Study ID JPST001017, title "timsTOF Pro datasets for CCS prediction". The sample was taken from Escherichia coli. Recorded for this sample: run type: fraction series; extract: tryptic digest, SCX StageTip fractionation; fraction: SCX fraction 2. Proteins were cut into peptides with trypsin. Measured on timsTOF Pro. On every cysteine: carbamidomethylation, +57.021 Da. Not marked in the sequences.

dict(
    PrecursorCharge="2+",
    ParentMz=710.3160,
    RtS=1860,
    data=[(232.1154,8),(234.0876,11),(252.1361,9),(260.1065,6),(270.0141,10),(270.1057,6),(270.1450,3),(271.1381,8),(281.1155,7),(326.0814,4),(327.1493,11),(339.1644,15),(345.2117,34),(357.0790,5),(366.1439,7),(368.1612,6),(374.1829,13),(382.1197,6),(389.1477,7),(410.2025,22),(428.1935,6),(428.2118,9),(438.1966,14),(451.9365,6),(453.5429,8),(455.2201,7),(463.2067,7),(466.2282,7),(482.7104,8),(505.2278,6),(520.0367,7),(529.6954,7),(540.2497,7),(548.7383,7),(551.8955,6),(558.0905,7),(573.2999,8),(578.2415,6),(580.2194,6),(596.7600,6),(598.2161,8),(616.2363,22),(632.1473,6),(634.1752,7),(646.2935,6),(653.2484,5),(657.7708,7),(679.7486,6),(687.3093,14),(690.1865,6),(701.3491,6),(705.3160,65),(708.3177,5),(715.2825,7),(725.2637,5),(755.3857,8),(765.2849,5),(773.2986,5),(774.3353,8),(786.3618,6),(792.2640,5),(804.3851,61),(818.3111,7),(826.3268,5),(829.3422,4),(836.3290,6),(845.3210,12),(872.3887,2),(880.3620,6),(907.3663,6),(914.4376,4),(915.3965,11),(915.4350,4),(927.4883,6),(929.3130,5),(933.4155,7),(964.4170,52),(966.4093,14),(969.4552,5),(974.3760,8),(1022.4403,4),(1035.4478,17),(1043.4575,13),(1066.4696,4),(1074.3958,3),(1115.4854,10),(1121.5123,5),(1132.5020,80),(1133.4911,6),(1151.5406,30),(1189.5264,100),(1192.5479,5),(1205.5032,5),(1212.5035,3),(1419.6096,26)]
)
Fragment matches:
y3 +PTK 345.2117
y6 +EAC 705.3160
y7 +V 804.3851
y8 +C 964.4170
y8²⁺ 482.7104
y9 +A 1035.4478
y10 +P 1132.5020
y11 +G 1189.5264
b6 616.2363
y6-H2O 687.3093
y10-NH3 1115.4854
b3-H2O 270.1057
b5-H2O 438.1966
b6-H2O 598.2161
b8-H2O 826.3268
precursor 1419.6096
internal-CV 260.1065
internal-CVE 389.1477
internal-PACV 428.1935
What it could be: {"ETGPACVEACPTK": "99%"}
Modified residues: only the fixed ones; Chemical formula: C57H94N16O22S2; Theoretical neutral mass: 1418.6170 Da; Backbone bonds with an ion: 7 of 12; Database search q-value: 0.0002; Protein: Putative electron transport protein YsaA (ysaA, P56256); Neutral mass: 1418.617 Da; Order not fixed by the main ion series: E1-T2, E8-C10, P11-K13